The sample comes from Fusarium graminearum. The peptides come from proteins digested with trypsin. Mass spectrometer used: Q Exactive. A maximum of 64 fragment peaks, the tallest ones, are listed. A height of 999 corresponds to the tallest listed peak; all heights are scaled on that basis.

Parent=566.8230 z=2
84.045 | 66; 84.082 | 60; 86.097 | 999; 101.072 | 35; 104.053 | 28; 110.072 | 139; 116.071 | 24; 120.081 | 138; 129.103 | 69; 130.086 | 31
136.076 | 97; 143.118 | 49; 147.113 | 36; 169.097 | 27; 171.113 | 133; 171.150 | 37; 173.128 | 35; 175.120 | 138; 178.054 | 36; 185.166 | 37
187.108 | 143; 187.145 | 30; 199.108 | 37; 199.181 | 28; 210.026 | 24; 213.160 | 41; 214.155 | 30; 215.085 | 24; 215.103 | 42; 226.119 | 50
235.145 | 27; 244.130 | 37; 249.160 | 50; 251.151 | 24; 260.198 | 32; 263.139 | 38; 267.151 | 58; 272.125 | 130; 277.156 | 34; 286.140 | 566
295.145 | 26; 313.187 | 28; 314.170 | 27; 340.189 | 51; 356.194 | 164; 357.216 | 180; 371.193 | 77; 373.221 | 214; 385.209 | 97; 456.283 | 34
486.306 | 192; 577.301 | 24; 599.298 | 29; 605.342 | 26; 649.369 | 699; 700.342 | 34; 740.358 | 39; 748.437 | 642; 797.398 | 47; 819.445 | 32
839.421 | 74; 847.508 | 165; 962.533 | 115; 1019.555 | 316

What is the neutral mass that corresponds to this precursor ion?
M = (m/z − 1.00728) × 2 = 1131.631 Da.

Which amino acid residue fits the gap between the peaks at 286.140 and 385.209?
For a gap of 99.069, the match is valine (V), with residue mass 99.068.

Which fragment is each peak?
175.120,y1
373.221,y3
486.306,y4
649.369,y5
748.437,y6
847.508,y7
962.533,y8
1019.555,y9
171.113,b2
286.140,b3
385.209,b4
356.194,y3-NH3
143.118,a2
357.216,a4
187.108,DV-CO internal
199.108,PT internal
215.103,DV internal
235.145,VY-CO internal
249.160,YL-CO internal
263.139,VY internal
272.125,GDV internal
277.156,YL internal
314.170,DVV internal
371.193,GDVV internal
86.097,imm L/I
136.076,imm Y

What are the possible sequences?
IGDVVYLPTR
How sure: 0.99

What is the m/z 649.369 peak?
The m/z 649.369 peak is y5, meaning the last 5 residues (YLPTR), charge 1+.

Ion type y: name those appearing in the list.
y1, y3, y4, y5, y6, y7, y8 and y9.

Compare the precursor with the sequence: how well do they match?
Error in ppm: +2.3 (calculated m/z 566.8217).